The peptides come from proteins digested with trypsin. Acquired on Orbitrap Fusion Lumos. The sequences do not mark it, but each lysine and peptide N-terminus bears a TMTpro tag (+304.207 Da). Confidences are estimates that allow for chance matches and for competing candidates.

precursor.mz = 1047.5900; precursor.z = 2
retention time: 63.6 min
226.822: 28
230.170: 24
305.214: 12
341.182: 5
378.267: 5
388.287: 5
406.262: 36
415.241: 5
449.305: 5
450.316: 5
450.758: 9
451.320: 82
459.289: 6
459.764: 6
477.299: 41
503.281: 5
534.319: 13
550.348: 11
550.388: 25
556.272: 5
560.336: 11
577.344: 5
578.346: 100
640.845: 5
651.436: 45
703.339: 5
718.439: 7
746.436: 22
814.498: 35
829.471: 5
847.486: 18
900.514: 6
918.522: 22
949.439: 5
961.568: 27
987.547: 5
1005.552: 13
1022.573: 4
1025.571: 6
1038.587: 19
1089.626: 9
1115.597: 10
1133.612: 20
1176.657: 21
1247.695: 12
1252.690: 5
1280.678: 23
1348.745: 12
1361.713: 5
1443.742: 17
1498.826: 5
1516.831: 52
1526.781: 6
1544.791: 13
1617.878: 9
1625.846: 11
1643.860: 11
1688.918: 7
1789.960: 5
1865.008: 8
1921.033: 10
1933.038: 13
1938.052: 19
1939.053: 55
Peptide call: TATPATASQFYTVK, 0.99
Mods: only the fixed ones
Theoretical neutral mass: 2093.1654 Da
Error: +0.0 ppm
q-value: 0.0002
Precursor neutral mass: 2093.165 Da
Identified fragments:
305.214 → cleaved tag
341.182 → int ATPA
378.267 → a_1+
406.262 → b_1+
449.305 → a_2+
451.320 → y_1+
459.289 → b_2-H2O+
477.299 → b_2+
550.348 → a_3+
550.388 → y_2+
556.272 → int PATASQ
560.336 → b_3-H2O+
578.346 → b_3+
651.436 → y_3+
718.439 → a_5+
746.436 → b_5+
814.498 → y_4+
829.471 → b_6-H2O+
847.486 → b_6+
900.514 → b_7-H2O+
918.522 → b_7+
961.568 → y_5+
987.547 → b_8-H2O+
1005.552 → b_8+
1038.587 → precursor-H2O++
1089.626 → y_6+
1115.597 → b_9-H2O+
1133.612 → b_9+
1176.657 → y_7+
1247.695 → y_8+
1252.690 → a_10+
1280.678 → b_10+
1348.745 → y_9+
1443.742 → b_11+
1498.826 → y_11-H2O+
1516.831 → y_11+
1526.781 → b_12-H2O+
1544.791 → b_12+
1617.878 → y_12+
1625.846 → b_13-H2O+
1643.860 → b_13+
1688.918 → y_13+